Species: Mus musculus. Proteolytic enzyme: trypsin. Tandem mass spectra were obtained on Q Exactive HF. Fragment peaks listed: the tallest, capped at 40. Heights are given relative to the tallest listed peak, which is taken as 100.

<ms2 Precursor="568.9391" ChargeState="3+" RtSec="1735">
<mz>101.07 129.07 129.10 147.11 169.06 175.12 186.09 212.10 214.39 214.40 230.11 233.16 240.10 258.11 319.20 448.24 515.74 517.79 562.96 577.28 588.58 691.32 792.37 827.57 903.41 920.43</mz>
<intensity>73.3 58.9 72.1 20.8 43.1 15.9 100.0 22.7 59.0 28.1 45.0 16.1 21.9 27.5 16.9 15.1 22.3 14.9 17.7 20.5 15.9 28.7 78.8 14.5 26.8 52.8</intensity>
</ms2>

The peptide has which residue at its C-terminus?
Lysine, written K.

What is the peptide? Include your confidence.
GQQELTQQTNEETAK
Match confidence: 0.99
Runners-up: none close

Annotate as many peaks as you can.
y1 at 147.11, y3 at 319.20, y4 at 448.24, y5 at 577.28, y6 at 691.32, y7 at 792.37, y8 at 920.43, b2 at 186.09, y1-H2O at 129.10, y8-NH3 at 903.41, y9-H2O²⁺ at 515.74, b2-NH3 at 169.06, int(TQ-H2O) at 212.10, int(TQ) at 230.11, int(QE-H2O) at 240.10, int(QE) at 258.11, immonium Q at 101.07

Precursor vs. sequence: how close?
The calculated m/z comes out at 568.9394, for an error of -0.4 ppm.